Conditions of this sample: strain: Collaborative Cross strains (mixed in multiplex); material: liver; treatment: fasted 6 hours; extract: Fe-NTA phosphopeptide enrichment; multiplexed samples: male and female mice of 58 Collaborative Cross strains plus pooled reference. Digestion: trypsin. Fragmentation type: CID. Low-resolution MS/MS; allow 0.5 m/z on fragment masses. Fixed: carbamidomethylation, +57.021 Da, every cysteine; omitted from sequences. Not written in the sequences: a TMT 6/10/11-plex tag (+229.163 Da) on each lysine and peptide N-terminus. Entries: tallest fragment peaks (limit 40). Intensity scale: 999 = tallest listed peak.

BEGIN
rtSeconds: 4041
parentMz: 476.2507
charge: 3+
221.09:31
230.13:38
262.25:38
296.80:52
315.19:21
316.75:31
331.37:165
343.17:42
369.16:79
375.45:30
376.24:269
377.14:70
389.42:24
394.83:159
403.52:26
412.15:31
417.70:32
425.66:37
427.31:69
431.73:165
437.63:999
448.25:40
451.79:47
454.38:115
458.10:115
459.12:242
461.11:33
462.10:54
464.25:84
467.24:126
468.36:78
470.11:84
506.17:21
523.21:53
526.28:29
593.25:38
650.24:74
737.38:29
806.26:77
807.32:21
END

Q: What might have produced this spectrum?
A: YISGSS(+79.97)FK
Assignment confidence: very likely, 90%
Next best: YISGS(+79.97)SFK (long shot, 5%)
The site of the modification is ambiguous.

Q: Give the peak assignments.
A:
| m/z | ion |
|---|---|
| 376.24 | y1 +K |
| 523.21 | y2 +F |
| 417.70 | y5^2+ +GSS(+79.97) |
| 461.11 | y6^2+ +S |
| 593.25 | b3 +YIS |
| 650.24 | b4 +G |
| 737.38 | b5 +S |
| 526.28 | b7^2+ +S(+79.97)F |
| 412.15 | y6-H3PO4^2+ |
| 806.26 | b6-H3PO4 |
| 470.11 | precursor-H2O^3+ |
| 377.14 | y1 M+1 |
| 807.32 | b6-H3PO4 M+1 |